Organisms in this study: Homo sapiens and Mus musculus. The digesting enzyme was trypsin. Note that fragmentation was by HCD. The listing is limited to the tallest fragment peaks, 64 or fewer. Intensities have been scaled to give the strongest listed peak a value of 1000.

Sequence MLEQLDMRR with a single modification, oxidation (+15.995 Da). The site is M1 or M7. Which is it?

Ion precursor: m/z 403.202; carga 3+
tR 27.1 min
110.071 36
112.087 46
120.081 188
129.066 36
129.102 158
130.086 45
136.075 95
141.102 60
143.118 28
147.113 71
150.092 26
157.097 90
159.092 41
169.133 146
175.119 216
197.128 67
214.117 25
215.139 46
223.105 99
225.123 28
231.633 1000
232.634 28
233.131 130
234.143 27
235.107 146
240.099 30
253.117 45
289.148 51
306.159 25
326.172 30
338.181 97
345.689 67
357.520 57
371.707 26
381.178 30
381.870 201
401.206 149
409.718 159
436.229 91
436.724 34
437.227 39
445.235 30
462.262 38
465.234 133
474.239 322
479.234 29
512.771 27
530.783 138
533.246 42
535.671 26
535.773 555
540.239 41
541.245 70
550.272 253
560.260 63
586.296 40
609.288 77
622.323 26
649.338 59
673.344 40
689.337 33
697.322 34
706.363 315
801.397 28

The signal assigned to y3++ at 231.633, y6++ at 409.718 and y7++ at 474.239 is compatible with M1 and not with M7. Result: site M1, M(ox)LEQLDMRR.

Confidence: very high
Identified fragments:
| m/z | ion |
|---|---|
| 112.09 | imm(R-NH3) |
| 175.12 | y1+ |
| 197.13 | b2-CH4SO+ |
| 231.63 | y3++ |
| 233.13 | a2+ |
| 289.15 | y4++ |
| 326.17 | b3-CH4SO+ |
| 345.69 | y5++ |
| 381.87 | p-CH4SO+++ |
| 401.21 | y6-NH3++ |
| 409.72 | y6++ |
| 445.24 | y3-NH3+ |
| 462.26 | y3+ |
| 465.23 | y7-H2O++ |
| 474.24 | y7++ |
| 530.78 | y8++ |
| 560.26 | y4-NH3+ |
| 673.34 | y5-NH3+ |
| 801.40 | y6-NH3+ |
Probably co-isolated: VGVNGFGR, 2+, precursor 403.22. Ions: b2+ 157.10, y4+ 436.23, y5+ 550.27, y6+ 649.34, y7+ 706.36